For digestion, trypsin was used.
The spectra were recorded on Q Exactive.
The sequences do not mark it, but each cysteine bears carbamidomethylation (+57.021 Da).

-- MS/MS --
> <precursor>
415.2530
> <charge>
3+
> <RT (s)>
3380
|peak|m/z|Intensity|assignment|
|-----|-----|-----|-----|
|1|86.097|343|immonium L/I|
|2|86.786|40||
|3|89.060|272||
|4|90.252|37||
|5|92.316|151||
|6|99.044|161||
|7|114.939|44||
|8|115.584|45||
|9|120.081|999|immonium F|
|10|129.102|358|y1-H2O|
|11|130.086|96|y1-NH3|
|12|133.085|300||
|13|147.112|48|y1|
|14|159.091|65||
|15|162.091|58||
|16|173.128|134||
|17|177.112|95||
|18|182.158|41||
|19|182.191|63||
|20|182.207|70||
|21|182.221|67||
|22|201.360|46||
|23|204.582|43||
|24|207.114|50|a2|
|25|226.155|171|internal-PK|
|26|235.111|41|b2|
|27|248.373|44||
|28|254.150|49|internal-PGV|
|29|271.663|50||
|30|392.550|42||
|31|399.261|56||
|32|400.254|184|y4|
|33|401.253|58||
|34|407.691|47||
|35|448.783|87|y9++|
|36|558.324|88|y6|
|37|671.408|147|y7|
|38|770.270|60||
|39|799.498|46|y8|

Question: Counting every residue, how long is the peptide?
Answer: Length: 12 residues.

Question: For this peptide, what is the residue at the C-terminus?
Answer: K = lysine.

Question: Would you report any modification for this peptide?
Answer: No reportable modification.

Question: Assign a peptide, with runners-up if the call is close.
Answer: FSLPKISAPGVK, probability 0.99

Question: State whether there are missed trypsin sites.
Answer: Total missed: 1 (after K5).